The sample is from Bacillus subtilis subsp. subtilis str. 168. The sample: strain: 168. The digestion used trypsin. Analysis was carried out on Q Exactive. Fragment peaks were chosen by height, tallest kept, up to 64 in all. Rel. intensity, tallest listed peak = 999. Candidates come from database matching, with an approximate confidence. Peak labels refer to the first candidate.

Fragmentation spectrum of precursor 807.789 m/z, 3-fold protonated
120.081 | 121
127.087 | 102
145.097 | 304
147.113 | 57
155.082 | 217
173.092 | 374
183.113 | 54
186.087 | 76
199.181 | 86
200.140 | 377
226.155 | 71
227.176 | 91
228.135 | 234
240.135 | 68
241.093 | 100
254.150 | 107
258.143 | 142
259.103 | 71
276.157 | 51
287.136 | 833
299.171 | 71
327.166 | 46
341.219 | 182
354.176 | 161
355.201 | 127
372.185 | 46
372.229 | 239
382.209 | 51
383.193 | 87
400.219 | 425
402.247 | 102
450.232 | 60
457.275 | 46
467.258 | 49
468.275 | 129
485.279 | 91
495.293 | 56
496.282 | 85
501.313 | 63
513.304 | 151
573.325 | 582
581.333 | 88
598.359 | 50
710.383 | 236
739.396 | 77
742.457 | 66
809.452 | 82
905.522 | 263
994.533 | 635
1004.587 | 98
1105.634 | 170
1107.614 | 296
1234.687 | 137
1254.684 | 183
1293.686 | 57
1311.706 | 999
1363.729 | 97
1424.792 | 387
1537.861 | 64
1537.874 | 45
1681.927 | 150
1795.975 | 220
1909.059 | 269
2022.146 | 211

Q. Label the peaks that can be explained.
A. 147.113 is y1 +K, 276.157 is y2 +E, 573.325 is y5 +PSL, 710.383 is y6 +H, 809.452 is y7 +V, 994.533 is y9 +GQ, 1107.614 is y10 +I, 1254.684 is y11 +F, 1311.706 is y12 +G, 1424.792 is y13 +I, 1537.874 is y14 +L, 1681.927 is y16 +GS, 1795.975 is y17 +N, 1909.059 is y18 +L, 2022.146 is y19 +L, 173.092 is b2 +TA, 287.136 is b3 +N, 400.219 is b4 +I, 513.304 is b5 +L, 258.143 is y2-H2O, 1293.686 is y12-H2O, 155.082 is b2-H2O, 382.209 is b4-H2O, 383.193 is b4-NH3, 495.293 is b5-H2O, 496.282 is b5-NH3, 145.097 is a2, 186.087 is internal AN, 199.181 is internal IL-CO, 200.140 is internal NI-CO, 227.176 is internal IL, 228.135 is internal NI, 241.093 is internal NGS-H2O, 259.103 is internal NGS, 299.171 is internal ANI, 341.219 is internal NIL, 372.185 is internal LNGS, 120.081 is immonium F

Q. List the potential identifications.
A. TANILLNGSLIGFIGQVHPSLEK
Confidence: very strong, 99%

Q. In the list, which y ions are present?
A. y1, y2, y5, y6, y7, y9, y10, y11, y12, y13, y14, y16, y17, y18 and y19.

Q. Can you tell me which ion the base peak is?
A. m/z 1311.706 corresponds to y12, i.e. the last 12 residues (GFIGQVHPSLEK), charge 1+.